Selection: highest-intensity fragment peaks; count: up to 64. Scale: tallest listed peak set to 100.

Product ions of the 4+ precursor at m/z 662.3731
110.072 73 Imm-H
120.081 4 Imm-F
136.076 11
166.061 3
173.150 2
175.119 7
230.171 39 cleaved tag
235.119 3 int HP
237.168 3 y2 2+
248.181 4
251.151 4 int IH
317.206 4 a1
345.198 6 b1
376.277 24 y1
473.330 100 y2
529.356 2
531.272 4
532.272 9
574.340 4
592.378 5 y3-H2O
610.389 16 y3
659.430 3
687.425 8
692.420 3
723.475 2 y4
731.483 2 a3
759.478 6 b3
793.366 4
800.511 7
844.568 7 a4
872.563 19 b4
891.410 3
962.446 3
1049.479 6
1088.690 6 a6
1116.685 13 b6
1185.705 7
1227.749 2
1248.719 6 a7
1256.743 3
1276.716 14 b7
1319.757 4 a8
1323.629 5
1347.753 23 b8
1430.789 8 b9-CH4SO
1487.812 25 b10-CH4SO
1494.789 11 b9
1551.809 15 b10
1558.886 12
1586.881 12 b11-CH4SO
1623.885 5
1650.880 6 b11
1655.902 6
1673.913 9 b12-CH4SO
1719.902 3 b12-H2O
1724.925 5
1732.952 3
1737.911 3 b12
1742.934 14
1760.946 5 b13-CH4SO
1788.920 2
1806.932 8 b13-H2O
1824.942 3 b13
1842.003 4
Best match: (tmt)-DGK(tmt)LPFC(cam)AM(ox)GVSSVIHPK(tmt)
Confidence: 0.99
Elemental formula: C110[13C]12H199N26[15N]3O31S2 | Mass error: -0.3 ppm | Share of listed intensity explained: 77% | Order not shown by the fragments: G2-K3, P5-F6

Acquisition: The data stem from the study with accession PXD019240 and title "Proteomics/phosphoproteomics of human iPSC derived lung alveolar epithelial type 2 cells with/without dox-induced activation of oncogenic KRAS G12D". The sample was obtained from Homo sapiens. Recorded for this sample: strain: iPSC line with NKX2-1 GFP and SFTPC tdTomato reporters; material: iPSC-derived alveolar epithelial type 2 cells; genotype: doxycycline-inducible KRAS G12D in AAVS1; extract: whole proteome; tmt mix: doxycycline vs vehicle. Protease: trypsin. Tandem mass spectra were obtained on Q Exactive HF-X. The software merged each recognised isotope cluster into one peak at charge 1.